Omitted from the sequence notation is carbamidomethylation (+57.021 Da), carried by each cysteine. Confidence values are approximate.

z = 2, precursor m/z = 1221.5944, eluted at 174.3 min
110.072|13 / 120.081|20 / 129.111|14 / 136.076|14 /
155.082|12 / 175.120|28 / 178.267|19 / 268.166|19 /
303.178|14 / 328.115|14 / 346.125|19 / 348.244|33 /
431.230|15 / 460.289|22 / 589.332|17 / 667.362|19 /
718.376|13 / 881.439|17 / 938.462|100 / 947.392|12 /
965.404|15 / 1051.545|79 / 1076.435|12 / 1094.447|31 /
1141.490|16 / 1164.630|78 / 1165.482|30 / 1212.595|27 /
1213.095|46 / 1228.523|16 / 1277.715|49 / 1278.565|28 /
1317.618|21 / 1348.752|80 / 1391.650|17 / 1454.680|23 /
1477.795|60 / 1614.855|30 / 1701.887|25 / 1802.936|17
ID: ETDFFTSHEALLLGYEEALTR
Certainty: high
Runners-up: none close
PTMs: none
Theoretical neutral mass: 2441.1751 Da
Error: -0.3 ppm
Intensity explained: 80%
Source protein: Phospho-2-dehydro-3-deoxyheptonate aldolase (aroF, Q2K7N1)
Species: Rhizobium etli
Observed mass: 2441.174 Da
Stretches of unproven order: E1-D3, A18-T20
Annotated peaks:
- 110.072: immonium H
- 120.081: immonium F
- 136.076: immonium Y
- 175.120: y(1)
- 328.115: b(3)-H2O
- 346.125: b(3)
- 460.289: y(4)
- 589.332: y(5)
- 718.376: y(6)
- 881.439: y(7)
- 938.462: y(8)
- 947.392: b(8)-H2O
- 965.404: b(8)
- 1051.545: y(9)
- 1076.435: b(9)-H2O
- 1094.447: b(9)
- 1164.630: y(10)
- 1165.482: b(10)
- 1212.595: p-H2O^2
- 1213.095: p-NH3^2
- 1277.715: y(11)
- 1278.565: b(11)
- 1348.752: y(12)
- 1391.650: b(12)
- 1477.795: y(13)
- 1614.855: y(14)
- 1701.887: y(15)
- 1802.936: y(16)

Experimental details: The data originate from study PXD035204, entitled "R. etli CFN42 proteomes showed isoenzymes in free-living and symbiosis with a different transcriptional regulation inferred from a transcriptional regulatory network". Sample from Rhizobium etli CFN 42. Conditions of this sample: strain: CFN42; material: free-living cells; setting: free-living culture; time: 6 h growth; medium: minimal medium with ammonium chloride and succinate. Digestion protease: trypsin. Fragmentation was carried out by HCD, with LTQ as the instrument.